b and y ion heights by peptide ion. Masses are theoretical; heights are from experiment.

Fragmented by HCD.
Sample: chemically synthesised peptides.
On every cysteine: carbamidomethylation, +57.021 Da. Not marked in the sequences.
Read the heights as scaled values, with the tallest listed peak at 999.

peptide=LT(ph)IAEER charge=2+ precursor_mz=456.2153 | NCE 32
1. 175.12:200 y1
2. 295.11:60 b2
3. 304.16:330 y2
4. 309.17:20 y5++
5. 433.20:200 y3
6. 504.24:999 y4
7. 617.33:529 y5
8. 798.34:10 y6

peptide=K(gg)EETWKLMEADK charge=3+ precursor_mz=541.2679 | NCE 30
1. 147.11:490 y1
2. 262.14:180 y2
3. 333.18:250 y3
4. 353.68:80 y6++
5. 372.19:120 b2
6. 417.72:180 y7++
7. 462.22:340 y4
8. 501.23:90 b3
9. 510.76:80 y8++
10. 515.27:140 b7++
11. 561.29:200 y9++
12. 593.26:809 y5
13. 602.28:110 b4
14. 625.81:579 y10++
15. 645.31:60 b9++
16. 690.33:609 y11++
17. 706.34:999 y6
18. 738.35:100 b11++
19. 788.36:230 b5
20. 834.44:270 y7
21. 916.45:60 b6
22. 1020.52:70 y8
23. 1121.57:40 y9
24. 1250.61:40 y10
25. 1379.65:40 y11

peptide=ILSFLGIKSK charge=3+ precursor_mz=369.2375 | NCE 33
1. 147.11:80 y1
2. 227.18:110 b2
3. 234.14:300 y2
4. 266.68:20 y5++
5. 314.21:30 b3
6. 323.22:100 y6++
7. 362.24:460 y3
8. 396.75:70 y7++
9. 440.27:40 y8++
10. 475.32:120 y4
11. 496.81:10 y9++
12. 532.35:999 y5
13. 645.43:719 y6
14. 792.50:150 y7
15. 879.53:180 y8

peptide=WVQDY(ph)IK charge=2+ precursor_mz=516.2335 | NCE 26
1. 147.11:170 y1
2. 260.20:120 y2
3. 286.15:769 b2
4. 373.66:110 y5++
5. 423.19:40 y6++
6. 503.23:210 y3
7. 529.24:30 b4
8. 618.25:719 y4
9. 746.31:839 y5
10. 845.38:999 y6
11. 885.35:20 b6

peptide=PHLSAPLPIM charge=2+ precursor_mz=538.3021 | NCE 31
1. 150.06:150 y1
2. 235.12:100 b2
3. 263.14:50 y2
4. 302.17:130 b6++
5. 348.20:50 b3
6. 358.71:70 b7++
7. 360.20:430 y3
8. 407.23:290 b8++
9. 435.24:30 b4
10. 506.27:220 b5
11. 570.33:10 y5
12. 603.32:80 b6
13. 716.41:999 b7
14. 813.46:10 b8
15. 926.55:90 b9

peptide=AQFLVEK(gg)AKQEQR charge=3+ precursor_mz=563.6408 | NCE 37
1. 175.12:330 y1
2. 200.10:999 b2
3. 303.18:240 y2
4. 344.69:30 y5++
5. 347.17:180 b3
6. 432.22:290 y3
7. 501.28:440 y7++
8. 560.28:490 y4
9. 565.80:579 y8++
10. 615.33:949 y9++
11. 671.88:450 y10++
12. 688.37:689 b6
13. 745.41:559 y11++
14. 759.41:899 y6
15. 1001.54:370 b8
16. 1130.59:430 y8
17. 1229.66:210 y9

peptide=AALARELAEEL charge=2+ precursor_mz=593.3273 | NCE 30
1. 132.10:605 y1
2. 143.08:141 b2
3. 256.17:111 b3
4. 261.14:151 y2
5. 306.68:10 b6++
6. 327.20:30 b4
7. 363.22:50 b7++
8. 390.19:40 y3
9. 398.74:61 b8++
10. 461.22:30 y4
11. 463.26:91 b9++
12. 483.30:61 b5
13. 522.29:10 y9++
14. 527.78:40 b10++
15. 612.35:131 b6
16. 725.43:434 b7
17. 796.47:585 b8
18. 859.45:61 y7
19. 925.51:999 b9
20. 930.49:151 y8
21. 1043.57:101 y9
22. 1054.55:464 b10

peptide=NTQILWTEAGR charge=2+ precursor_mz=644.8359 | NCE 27
1. 175.12:10 y1
2. 216.10:140 b2
3. 232.14:40 y2
4. 303.18:90 y3
5. 344.16:370 b3
6. 432.22:110 y4
7. 457.24:280 b4
8. 533.27:350 y5
9. 537.29:20 y9++
10. 570.32:100 b5
11. 719.35:819 y6
12. 756.40:20 b6
13. 832.43:999 y7
14. 945.52:509 y8
15. 1057.53:10 b9
16. 1073.57:190 y9

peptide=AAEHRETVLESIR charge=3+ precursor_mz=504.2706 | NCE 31
1. 143.08:150 b2
2. 175.12:90 y1
3. 272.12:10 b3
4. 283.15:20 b5++
5. 288.20:20 y2
6. 309.18:40 y5++
7. 347.67:60 b6++
8. 375.24:210 y3
9. 398.19:230 b7++
10. 409.18:10 b4
11. 447.73:140 b8++
12. 504.28:999 y4
13. 551.81:130 y9++
14. 568.79:30 b10++
15. 617.36:450 y5
16. 620.34:539 y10++
17. 684.87:559 y11++
18. 694.33:10 b6
19. 716.43:80 y6
20. 720.38:220 y12++
21. 795.37:60 b7
22. 817.48:30 y7
23. 894.44:60 b8
24. 946.52:20 y8

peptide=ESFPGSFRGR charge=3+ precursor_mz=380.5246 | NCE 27
1. 175.12:30 y1
2. 217.08:10 b2
3. 311.67:10 y5++
4. 340.19:280 y6++
5. 388.71:999 y7++
6. 462.25:150 y8++
7. 505.76:60 y9++

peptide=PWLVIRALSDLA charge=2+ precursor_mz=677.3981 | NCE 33
1. 203.14:120 y2
2. 284.14:999 b2
3. 383.24:20 b6++
4. 397.22:320 b3
5. 418.76:30 b7++
6. 475.30:30 b8++
7. 496.29:70 b4
8. 518.82:20 b9++
9. 576.33:260 b10++
10. 609.38:10 b5
11. 632.87:30 b11++
12. 745.42:90 y7
13. 765.48:30 b6
14. 836.51:30 b7
15. 858.50:220 y8
16. 949.60:50 b8
17. 957.57:340 y9
18. 1036.63:20 b9
19. 1070.66:569 y10
20. 1151.66:240 b10
21. 1256.74:170 y11

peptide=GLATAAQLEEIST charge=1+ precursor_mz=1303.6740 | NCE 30
1. 242.15:320 b3
2. 343.20:420 b4
3. 414.23:380 b5
4. 485.27:619 b6
5. 613.33:999 b7
6. 726.41:709 b8
7. 984.50:809 b10